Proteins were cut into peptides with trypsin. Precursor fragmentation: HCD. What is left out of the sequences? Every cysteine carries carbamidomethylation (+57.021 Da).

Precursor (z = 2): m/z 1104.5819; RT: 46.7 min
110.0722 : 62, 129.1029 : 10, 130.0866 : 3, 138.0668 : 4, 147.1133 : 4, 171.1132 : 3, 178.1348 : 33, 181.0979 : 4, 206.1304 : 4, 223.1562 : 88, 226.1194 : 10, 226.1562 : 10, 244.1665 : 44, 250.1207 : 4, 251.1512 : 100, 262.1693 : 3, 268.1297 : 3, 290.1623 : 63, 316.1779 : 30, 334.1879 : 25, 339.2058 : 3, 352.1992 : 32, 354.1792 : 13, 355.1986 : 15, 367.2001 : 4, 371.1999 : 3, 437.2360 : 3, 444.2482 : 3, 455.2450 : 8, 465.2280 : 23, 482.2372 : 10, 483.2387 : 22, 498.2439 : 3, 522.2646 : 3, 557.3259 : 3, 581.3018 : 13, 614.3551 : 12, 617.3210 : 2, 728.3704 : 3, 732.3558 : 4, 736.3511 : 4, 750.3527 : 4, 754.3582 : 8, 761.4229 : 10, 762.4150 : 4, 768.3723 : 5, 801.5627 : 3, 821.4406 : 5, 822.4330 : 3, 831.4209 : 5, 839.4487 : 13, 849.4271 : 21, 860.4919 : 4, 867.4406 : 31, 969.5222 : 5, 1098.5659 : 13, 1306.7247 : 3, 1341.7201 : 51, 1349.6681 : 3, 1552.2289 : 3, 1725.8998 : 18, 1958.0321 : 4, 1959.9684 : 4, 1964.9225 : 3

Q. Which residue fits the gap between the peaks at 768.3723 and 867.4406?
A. The spacing of 99.0683 matches valine (V), whose residue mass is 99.0684.

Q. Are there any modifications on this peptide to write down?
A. Negative.

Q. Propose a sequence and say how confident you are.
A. HITMPTSVPQQQVFGLAEPK
Confidence in the match: secure, 99%

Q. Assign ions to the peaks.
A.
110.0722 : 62 [immonium H], 129.1029 : 10 [y1-H2O+], 130.0866 : 3 [y1-NH3+], 138.0668 : 4 [unassigned], 147.1133 : 4 [y1+], 171.1132 : 3 [internal-GL], 178.1348 : 33 [unassigned], 181.0979 : 4 [unassigned], 206.1304 : 4 [unassigned], 223.1562 : 88 [a2+], 226.1194 : 10 [internal-PQ], 226.1562 : 10 [y2-H2O+], 244.1665 : 44 [y2+], 250.1207 : 4 [unassigned], 251.1512 : 100 [b2+], 262.1693 : 3 [unassigned], 268.1297 : 3 [unassigned], 290.1623 : 63 [unassigned], 316.1779 : 30 [unassigned], 334.1879 : 25 [b3-H2O+], 339.2058 : 3 [unassigned], 352.1992 : 32 [b3+], 354.1792 : 13 [internal-PQQ], 355.1986 : 15 [y3-H2O+], 367.2001 : 4 [unassigned], 371.1999 : 3 [unassigned], 437.2360 : 3 [unassigned], 444.2482 : 3 [y4+], 455.2450 : 8 [a4+], 465.2280 : 23 [b4-H2O+], 482.2372 : 10 [internal-PQQQ], 483.2387 : 22 [b4+], 498.2439 : 3 [unassigned], 522.2646 : 3 [unassigned], 557.3259 : 3 [y5+], 581.3018 : 13 [unassigned], 614.3551 : 12 [y6+], 617.3210 : 2 [unassigned], 728.3704 : 3 [internal-PQQQVF], 732.3558 : 4 [unassigned], 736.3511 : 4 [unassigned], 750.3527 : 4 [unassigned], 754.3582 : 8 [unassigned], 761.4229 : 10 [y7+], 762.4150 : 4 [unassigned], 768.3723 : 5 [b7+], 801.5627 : 3 [unassigned], 821.4406 : 5 [unassigned], 822.4330 : 3 [unassigned], 831.4209 : 5 [unassigned], 839.4487 : 13 [a8+], 849.4271 : 21 [b8-H2O+], 860.4919 : 4 [y8+], 867.4406 : 31 [b8+], 969.5222 : 5 [unassigned], 1098.5659 : 13 [unassigned], 1306.7247 : 3 [unassigned], 1341.7201 : 51 [y12+], 1349.6681 : 3 [unassigned], 1552.2289 : 3 [unassigned], 1725.8998 : 18 [unassigned], 1958.0321 : 4 [y18+], 1959.9684 : 4 [unassigned], 1964.9225 : 3 [unassigned]

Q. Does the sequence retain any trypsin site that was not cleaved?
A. Zero missed sites.

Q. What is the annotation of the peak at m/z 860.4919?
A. Ion y8+ is the peak at m/z 860.4919: the last 8 residues (VFGLAEPK), charge 1+.

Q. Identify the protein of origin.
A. Spermatogenesis-associated protein 13 (SPATA13, Q96N96), residues 615 to 634.